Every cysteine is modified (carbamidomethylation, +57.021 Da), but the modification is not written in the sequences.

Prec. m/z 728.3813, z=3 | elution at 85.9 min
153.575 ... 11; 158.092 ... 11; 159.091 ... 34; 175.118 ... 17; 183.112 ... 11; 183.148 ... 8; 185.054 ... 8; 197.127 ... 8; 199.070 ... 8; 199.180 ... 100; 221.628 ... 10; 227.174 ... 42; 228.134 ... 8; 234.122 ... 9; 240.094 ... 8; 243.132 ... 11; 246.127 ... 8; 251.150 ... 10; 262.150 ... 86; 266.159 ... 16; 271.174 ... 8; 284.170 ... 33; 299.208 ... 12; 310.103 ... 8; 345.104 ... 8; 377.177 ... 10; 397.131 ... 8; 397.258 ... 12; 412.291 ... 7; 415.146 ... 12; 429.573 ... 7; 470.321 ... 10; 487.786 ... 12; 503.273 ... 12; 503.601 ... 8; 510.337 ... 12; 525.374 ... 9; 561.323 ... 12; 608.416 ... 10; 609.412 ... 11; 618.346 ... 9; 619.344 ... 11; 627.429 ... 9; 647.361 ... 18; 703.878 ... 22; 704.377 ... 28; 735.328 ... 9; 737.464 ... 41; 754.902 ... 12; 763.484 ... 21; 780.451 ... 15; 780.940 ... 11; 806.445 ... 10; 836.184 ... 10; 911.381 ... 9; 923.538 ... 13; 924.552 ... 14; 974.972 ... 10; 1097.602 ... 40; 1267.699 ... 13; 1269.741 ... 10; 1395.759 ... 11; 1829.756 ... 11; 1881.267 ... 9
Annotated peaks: a2 199.180 | b2 227.174 | y7 737.464 | y10 1097.602 | W immonium 159.091 | y2 284.170 | y2-H2O 266.159 | y8 923.538 | y12 1267.699 | y4 510.337 | y3 397.258 | y5 609.412 | y14 1395.759 | internal GAV 228.134
Putative peptide: ILETDSEGAGISSWGAVLLHK
Assignment confidence: 99%
Elemental formula: C97H155N25O32
Theoretical neutral mass: 2182.1270 Da
Error: -2.3 ppm
Bond coverage: 10 of 20
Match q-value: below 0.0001
Observed mass: 2182.122 Da

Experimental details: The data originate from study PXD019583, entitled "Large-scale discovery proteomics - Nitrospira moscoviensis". Sample from Nitrospira moscoviensis. The sample: run type: fraction series; strain: M-1; genome: NZ_CP011801.1; material: cells; medium: NOB mineral salts medium with nitrite; setting: membrane bioreactor, steady state; extract: soluble protein fraction, high pH reversed-phase fractionated; fraction: high pH fraction 8. Digestion: trypsin. Instrument of acquisition: Q Exactive.